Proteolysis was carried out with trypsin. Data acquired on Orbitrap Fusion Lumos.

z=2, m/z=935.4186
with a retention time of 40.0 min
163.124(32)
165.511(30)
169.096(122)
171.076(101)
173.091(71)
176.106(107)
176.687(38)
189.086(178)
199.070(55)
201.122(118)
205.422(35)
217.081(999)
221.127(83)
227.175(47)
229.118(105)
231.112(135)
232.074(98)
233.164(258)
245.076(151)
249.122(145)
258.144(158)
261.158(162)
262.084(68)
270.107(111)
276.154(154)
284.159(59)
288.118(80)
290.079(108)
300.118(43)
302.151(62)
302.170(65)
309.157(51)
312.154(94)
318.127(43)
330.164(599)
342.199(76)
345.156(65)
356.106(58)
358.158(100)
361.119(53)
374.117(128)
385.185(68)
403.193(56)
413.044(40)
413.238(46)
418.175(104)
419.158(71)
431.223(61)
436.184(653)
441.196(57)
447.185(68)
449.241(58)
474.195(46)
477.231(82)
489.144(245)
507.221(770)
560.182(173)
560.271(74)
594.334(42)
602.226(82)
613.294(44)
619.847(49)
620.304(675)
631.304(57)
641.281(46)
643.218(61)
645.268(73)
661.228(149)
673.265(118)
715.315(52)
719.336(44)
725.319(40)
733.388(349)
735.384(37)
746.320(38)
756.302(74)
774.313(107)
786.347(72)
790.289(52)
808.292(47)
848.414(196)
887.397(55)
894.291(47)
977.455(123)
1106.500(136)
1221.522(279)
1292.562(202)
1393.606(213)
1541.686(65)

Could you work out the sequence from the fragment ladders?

The precursor sits at m/z 935.4186 with charge 2+, so the neutral mass is 1868.823 Da.

Here is the y series, read from the C-terminus and starting from water plus a proton (19.018):
y2 276.154: +257.136 = a gap (could be A + W, or E + K, or R + T, in either order)
y3 436.184: +160.030 = C(+57.02)
y4 507.221: +71.037 = A
y5 620.304: +113.083 = L/I
y6 733.388: +113.084 = L/I
y7 848.414: +115.026 = D
y8 977.455: +129.041 = E
y9 1106.500: +129.045 = E
y10 1221.522: +115.022 = D
y11 1292.562: +71.040 = A
y12 1393.606: +101.044 = T
Subtracting the last y ion from MH+: 476.22 = an unresolved gap

Reading from the N-terminal end, the b series starts at a proton (1.007):
b2 217.081: +216.074 = a gap (could be D + T, or E + S, in either order)
b3 330.164: +113.083 = L/I
b4 477.231: +147.067 = F

Sequence with mass gaps: {216.074}LFTADEEDLLAC(cam){257.136}. Mass does not tell L from I, so L stands for either.

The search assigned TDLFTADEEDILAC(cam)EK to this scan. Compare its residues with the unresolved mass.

The gap of 216.074 is TD, calculated 216.075.
The gap of 257.136 is EK, calculated 257.138.
Its calculated mass is 1868.835 Da, and the precursor gives 1868.823.

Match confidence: secure, 99%
Peaks accounted for:
- 173.091: internal TA
- 189.086: a2
- 199.070: b2-H2O
- 201.122: internal DL-CO
- 217.081: b2
- 221.127: internal FT-CO
- 227.175: internal IL
- 229.118: internal DL
- 231.112: internal FT-H2O
- 232.074: internal AC(cam)
- 233.164: internal LF-CO
- 245.076: internal DE
- 249.122: internal FT
- 258.144: y2-H2O
- 261.158: internal LF
- 262.084: internal C(cam)E-CO
- 270.107: internal TAD-H2O
- 276.154: y2
- 288.118: internal TAD
- 290.079: internal C(cam)E
- 302.170: a3
- 312.154: b3-H2O
- 330.164: b3
- 342.199: internal DIL
- 345.156: internal LAC(cam)
- 356.106: internal DEE-H2O
- 358.158: internal EDI
- 361.119: internal AC(cam)E
- 374.117: internal DEE
- 413.238: internal DILA
- 418.175: y3-H2O
- 419.158: y3-NH3
- 436.184: y3
- 449.241: a4
- 477.231: b4
- 489.144: internal DEED
- 507.221: y4
- 560.271: b5-H2O
- 620.304: y5
- 631.304: b6-H2O
- 733.388: y6
- 848.414: y7
- 977.455: y8
- 1106.500: y9
- 1221.522: y10
- 1292.562: y11
- 1393.606: y12